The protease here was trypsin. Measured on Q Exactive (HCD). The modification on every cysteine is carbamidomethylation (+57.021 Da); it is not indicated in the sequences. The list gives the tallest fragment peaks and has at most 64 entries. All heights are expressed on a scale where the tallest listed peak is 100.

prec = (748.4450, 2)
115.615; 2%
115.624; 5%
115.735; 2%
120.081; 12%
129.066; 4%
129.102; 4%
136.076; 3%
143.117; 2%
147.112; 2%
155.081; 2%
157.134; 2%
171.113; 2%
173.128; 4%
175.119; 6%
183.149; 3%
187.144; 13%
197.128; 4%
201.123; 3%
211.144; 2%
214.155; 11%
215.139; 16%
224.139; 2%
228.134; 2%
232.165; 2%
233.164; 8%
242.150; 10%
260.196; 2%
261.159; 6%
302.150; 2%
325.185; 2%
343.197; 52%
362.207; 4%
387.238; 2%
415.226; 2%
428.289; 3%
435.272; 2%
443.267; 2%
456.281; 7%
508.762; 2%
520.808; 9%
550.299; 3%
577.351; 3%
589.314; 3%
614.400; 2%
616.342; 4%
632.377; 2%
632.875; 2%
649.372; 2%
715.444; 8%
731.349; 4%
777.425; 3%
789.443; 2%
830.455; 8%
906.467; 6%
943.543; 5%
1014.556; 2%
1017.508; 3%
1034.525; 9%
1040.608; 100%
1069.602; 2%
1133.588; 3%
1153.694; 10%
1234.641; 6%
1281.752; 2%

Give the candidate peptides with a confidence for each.
TLQIPIDTGVVALR [99%]

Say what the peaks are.
  1040.608 y10
  343.197 b3
  215.139 b2
  187.144 a2
  214.155 internal LQ-28
  242.150 internal LQ
  1153.694 y11
  520.808 y10(2+)
  715.444 y7
  456.281 b4
  175.119 y1
  197.128 b2-18
  183.149 internal IP-28
  428.289 a4
  577.351 y11(2+)
  1281.752 y12
  614.400 y6
  171.113 internal VA
  211.144 internal IP
  632.875 y12-18(2+) isotope
  632.377 y12-18(2+)
  325.185 b3-18
  143.117 internal VA-28